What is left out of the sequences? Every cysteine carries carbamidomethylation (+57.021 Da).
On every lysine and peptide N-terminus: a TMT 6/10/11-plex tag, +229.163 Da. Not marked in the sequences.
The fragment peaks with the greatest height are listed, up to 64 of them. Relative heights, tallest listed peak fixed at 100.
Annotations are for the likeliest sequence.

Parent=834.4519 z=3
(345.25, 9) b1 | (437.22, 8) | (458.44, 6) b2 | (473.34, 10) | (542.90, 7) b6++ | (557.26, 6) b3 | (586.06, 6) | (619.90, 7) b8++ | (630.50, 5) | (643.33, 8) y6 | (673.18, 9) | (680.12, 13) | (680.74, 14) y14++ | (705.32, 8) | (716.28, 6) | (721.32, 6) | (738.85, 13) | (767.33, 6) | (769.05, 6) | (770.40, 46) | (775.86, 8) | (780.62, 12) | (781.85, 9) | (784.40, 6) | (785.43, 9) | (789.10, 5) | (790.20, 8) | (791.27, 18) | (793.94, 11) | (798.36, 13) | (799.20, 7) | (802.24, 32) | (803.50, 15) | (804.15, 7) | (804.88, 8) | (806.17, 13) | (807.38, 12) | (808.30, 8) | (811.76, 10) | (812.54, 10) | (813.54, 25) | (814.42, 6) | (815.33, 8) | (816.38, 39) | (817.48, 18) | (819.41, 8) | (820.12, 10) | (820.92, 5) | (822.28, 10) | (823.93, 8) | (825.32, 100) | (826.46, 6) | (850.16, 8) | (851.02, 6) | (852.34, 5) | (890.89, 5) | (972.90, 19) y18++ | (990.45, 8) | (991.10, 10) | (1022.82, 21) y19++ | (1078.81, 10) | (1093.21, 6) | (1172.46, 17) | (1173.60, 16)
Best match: DIVGP[+15.9949]KGPP[+15.9949]GPQGPAGEQGPR (tentative)
Measured neutral mass: 2500.334 Da

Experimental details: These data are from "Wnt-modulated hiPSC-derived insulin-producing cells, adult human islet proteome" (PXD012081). organism=Homo sapiens. Recorded for this sample: run type: fraction series; material: hiPSC-derived pancreatic endocrine cells and adult pancreatic islets (mixed in TMT pool); extract: basic pH reversed-phase peptide fraction. Protease used: trypsin. Spectra were acquired by CID fragmentation; the instrument was Orbitrap Fusion. Expect fragment mass errors of up to 0.5 m/z.